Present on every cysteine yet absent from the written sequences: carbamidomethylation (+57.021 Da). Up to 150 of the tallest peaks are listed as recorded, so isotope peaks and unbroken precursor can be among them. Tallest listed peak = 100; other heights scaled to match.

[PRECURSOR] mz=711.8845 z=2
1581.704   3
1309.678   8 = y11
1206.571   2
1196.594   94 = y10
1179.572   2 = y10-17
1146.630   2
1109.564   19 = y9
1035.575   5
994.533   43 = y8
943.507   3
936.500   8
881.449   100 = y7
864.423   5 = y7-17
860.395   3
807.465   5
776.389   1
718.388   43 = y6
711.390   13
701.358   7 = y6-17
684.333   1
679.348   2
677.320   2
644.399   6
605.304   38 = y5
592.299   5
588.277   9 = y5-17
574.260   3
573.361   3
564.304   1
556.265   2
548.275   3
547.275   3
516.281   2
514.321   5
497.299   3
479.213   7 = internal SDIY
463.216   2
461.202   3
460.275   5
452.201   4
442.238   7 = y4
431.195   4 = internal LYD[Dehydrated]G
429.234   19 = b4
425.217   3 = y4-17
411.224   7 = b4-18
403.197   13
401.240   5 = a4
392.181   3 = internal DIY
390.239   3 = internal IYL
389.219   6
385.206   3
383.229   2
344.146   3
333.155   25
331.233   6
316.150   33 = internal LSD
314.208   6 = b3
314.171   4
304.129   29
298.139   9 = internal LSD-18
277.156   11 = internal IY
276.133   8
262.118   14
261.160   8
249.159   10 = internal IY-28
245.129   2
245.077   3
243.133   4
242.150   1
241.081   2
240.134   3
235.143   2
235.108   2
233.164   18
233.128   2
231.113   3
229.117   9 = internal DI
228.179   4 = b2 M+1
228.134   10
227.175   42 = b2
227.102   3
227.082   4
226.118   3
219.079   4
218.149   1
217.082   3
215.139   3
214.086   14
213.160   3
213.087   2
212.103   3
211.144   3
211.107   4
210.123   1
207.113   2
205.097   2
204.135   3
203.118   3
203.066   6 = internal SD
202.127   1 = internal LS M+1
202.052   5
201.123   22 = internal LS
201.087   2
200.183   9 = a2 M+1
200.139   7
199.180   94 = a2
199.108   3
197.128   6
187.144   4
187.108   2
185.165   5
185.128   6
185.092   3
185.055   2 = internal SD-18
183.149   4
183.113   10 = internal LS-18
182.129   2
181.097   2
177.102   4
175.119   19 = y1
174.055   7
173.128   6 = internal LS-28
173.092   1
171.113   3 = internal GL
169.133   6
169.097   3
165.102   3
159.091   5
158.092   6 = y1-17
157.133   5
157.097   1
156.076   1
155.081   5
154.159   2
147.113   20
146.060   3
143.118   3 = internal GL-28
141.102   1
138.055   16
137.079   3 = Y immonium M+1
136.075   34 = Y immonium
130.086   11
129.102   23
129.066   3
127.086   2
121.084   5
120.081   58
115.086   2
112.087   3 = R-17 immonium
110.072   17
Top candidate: LLSDIYLYD[Dehydrated]GLR (probable)
PTMs: dehydration on D9
Chemical formula: C67H103N15O19
Calculated mass: 1421.7555 Da
Error: -0.7 ppm
Backbone bonds with an ion: 9 of 11
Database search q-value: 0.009
Measured neutral mass: 1421.754 Da
Order not fixed by the main ion series: D9-L11

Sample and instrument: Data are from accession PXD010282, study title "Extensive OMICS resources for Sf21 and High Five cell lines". The study's record names Spodoptera frugiperda and Trichoplusia ni. The sample was digested using trypsin. Fragment peaks have been charge-reduced to 1+ wherever their charge could be determined.